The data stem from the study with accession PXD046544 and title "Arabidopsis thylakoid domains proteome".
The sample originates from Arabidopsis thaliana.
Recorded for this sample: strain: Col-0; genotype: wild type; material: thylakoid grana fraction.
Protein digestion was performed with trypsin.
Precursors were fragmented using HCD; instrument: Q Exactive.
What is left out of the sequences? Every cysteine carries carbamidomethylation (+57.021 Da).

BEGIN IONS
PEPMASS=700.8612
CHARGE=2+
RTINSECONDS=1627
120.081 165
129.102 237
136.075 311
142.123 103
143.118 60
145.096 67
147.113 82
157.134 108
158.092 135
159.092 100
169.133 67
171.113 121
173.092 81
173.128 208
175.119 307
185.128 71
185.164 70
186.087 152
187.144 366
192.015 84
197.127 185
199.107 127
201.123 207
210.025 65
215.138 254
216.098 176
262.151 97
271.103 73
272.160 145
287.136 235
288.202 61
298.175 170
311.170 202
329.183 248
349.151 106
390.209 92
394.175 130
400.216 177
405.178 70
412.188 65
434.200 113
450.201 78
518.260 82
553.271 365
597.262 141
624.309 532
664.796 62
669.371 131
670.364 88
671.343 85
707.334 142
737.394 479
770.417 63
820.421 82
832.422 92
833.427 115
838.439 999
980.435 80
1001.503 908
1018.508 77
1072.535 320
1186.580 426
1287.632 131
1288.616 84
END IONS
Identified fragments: 136.075 (Y immonium) | 157.134 (int LA-CO) | 158.092 (y1-NH3) | 175.119 (y1) | 185.128 (int LA) | 186.087 (int NA) | 187.144 (a2) | 197.127 (b2-H2O) | 215.138 (b2) | 216.098 (int TN) | 262.151 (y2) | 287.136 (int TNA) | 311.170 (b3-H2O) | 329.183 (b3) | 349.151 (int NAY) | 390.209 (y3) | 400.216 (b4) | 450.201 (int TNAY) | 553.271 (y4) | 624.309 (y5) | 737.394 (y6) | 820.421 (y7-H2O) | 838.439 (y7) | 1001.503 (y8) | 1072.535 (y9) | 1186.580 (y10) | 1287.632 (y11)
Best match: ITNAYTLAYQSR [0.99]
Modifications: none; Precursor error: -1.2 ppm; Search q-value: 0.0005; Order not shown by the fragments: none